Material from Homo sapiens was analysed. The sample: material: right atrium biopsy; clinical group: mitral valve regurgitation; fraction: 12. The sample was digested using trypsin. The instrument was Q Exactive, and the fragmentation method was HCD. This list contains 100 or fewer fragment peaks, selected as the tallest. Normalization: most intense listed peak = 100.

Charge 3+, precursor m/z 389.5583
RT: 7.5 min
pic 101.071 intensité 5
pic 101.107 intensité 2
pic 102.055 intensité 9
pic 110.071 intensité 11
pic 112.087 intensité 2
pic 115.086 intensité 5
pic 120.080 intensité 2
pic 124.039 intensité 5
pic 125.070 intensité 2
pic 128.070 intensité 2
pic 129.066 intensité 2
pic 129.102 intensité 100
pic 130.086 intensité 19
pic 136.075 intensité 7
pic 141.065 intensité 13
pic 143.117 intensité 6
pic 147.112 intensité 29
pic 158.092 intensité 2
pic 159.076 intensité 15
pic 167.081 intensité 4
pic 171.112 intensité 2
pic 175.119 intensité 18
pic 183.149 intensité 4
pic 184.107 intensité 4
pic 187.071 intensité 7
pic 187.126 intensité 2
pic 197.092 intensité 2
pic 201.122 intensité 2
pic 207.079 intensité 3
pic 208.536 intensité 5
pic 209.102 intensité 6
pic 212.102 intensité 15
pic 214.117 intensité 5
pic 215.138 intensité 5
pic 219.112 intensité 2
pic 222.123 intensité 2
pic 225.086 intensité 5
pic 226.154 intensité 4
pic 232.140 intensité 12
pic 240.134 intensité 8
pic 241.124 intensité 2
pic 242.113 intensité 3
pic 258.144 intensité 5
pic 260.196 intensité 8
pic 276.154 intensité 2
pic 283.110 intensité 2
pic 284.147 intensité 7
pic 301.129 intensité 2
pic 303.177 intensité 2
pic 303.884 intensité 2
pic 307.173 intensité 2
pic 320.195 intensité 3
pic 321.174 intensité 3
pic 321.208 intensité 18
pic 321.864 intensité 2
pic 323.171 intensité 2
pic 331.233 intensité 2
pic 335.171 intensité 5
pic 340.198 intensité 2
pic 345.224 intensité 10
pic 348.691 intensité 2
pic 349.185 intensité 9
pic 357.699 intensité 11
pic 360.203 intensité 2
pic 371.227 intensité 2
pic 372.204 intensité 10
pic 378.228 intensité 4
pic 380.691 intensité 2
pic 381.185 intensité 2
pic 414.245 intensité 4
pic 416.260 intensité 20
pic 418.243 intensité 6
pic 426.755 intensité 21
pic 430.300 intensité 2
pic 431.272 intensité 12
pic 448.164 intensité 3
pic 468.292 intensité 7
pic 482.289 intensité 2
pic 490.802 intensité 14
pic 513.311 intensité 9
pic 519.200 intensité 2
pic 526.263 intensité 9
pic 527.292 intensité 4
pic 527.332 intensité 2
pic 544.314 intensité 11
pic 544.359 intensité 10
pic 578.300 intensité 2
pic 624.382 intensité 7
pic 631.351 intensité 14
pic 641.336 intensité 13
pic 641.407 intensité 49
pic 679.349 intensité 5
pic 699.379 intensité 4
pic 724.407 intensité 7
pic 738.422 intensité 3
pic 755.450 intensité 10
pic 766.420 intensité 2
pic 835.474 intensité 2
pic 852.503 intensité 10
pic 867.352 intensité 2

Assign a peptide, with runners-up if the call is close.
GEKPNPLRQK
Estimated confidence: 99%
Not ruled out: none

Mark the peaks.
ion	m/z
imm Q	101.071
imm K	101.107
imm E	102.055
imm R-NH3	112.087
y1-H2O	129.102
y1-NH3	130.086
y1	147.112
a2	159.076
b2	187.071
y2-NH3	258.144
y5(2+)	321.208
internal KPN	340.198
y6(2+)	378.228
y3-NH3	414.245
y7-NH3(2+)	418.243
y7(2+)	426.755
y3	431.272
y8-NH3(2+)	482.289
y8(2+)	490.802
b5	526.263
y4-NH3	527.332
y4	544.359
y5-NH3	624.382
y5	641.407
y6-NH3	738.422
y6	755.450
y7-NH3	835.474
y7	852.503

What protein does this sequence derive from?
Platelet-activating factor acetylhydrolase IB subunit alpha2 (PAFAH1B2, P68402), residues 143 to 152.

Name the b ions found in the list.
b2 and b5.

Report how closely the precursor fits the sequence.
The calculated value is m/z 389.5595, and the resulting error is -3.2 ppm.

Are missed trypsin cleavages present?
The peptide has 1, after R8.